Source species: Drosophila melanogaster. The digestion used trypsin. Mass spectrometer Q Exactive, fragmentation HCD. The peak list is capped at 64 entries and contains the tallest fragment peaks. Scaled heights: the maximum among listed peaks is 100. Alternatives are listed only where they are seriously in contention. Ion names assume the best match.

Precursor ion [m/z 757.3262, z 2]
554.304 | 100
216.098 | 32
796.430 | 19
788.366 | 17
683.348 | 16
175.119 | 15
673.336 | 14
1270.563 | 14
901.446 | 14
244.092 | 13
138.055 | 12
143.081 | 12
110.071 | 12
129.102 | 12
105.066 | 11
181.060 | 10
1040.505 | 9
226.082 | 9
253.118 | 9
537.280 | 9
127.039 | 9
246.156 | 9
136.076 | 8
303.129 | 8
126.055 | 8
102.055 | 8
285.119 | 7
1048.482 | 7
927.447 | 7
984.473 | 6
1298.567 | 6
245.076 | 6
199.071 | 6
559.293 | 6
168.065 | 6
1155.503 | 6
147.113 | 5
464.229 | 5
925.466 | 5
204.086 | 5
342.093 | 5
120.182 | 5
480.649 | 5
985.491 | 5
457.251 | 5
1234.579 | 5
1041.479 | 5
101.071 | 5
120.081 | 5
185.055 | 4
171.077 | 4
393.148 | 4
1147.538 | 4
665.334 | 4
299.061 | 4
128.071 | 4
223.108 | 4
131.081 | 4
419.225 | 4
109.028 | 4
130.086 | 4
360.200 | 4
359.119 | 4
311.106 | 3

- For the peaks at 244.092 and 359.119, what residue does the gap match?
  The observed gap, 115.027, agrees with the residue mass of aspartate (D), 115.027.

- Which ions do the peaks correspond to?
  y(5) 554.30, a(2) 216.10, y(7) 796.43, y(6) 683.35, y(1) 175.12, y(11) 1270.56, b(2) 244.09, y(9) 1040.51, b(2)-H2O 226.08, y(5)-NH3 537.28, immonium E 102.06, internal ED 245.08, y(8) 925.47, b(3)-NH3 342.09, y(4) 457.25, immonium Q 101.07, y(6)-H2O 665.33, b(3) 359.12

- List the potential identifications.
  NEDDDELEPGPQR
Certainty: 99%
Not ruled out: none close

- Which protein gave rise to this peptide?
  RNA-binding protein 8A (tsu, Q9V535), residues 56 to 68.

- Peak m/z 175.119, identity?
  The ion y(1) accounts for m/z 175.119: the last residue (R), charge 1+.

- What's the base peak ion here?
  The peak at m/z 554.304 comes from y(5), that is, the last 5 residues (PGPQR), charge 1+.

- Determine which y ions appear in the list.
  y1, y4, y5, y6, y7, y8, y9 and y11.